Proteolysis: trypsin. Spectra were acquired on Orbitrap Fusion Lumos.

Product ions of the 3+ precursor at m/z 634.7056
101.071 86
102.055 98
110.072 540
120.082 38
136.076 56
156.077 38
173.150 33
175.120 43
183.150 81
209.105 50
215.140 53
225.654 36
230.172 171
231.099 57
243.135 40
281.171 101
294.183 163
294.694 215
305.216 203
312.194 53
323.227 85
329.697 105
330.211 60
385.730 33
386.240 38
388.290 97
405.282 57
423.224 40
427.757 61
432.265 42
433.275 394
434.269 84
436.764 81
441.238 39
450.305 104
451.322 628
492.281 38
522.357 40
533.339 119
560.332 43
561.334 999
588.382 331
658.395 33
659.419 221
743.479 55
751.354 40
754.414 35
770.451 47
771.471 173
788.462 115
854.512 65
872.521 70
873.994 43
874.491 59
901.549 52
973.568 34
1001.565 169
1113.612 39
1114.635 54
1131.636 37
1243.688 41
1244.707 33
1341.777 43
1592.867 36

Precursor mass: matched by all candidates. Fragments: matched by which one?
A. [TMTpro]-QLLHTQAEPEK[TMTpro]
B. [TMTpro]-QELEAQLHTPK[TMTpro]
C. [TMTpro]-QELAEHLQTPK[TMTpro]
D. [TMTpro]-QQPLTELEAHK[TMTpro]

Answer: D, [TMTpro]-QQPLTELEAHK[TMTpro].

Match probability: 0.99
Peaks accounted for: 101.071 Imm-Q | 102.055 Imm-E | 110.072 Imm-H | 209.105 int. AH | 215.140 int. LT | 231.099 int. TE | 243.135 int. EL | 294.183 int. PLT-H2O | 294.694 y2^2+ | 305.216 cleaved tag | 312.194 int. PLT | 330.211 y3^2+ | 385.730 y4-H2O^2+ | 405.282 a1 | 433.275 b1 | 441.238 int. PLTE | 451.322 y1 | 533.339 a2 | 561.334 b2 | 588.382 y2 | 659.419 y3 | 743.479 a4 | 770.451 y4-H2O | 771.471 b4 | 788.462 y4 | 854.512 b5-H2O | 872.521 b5 | 901.549 y5 | 973.568 a6 | 1001.565 b6 | 1131.636 y7 | 1243.688 b8 | 1341.777 y9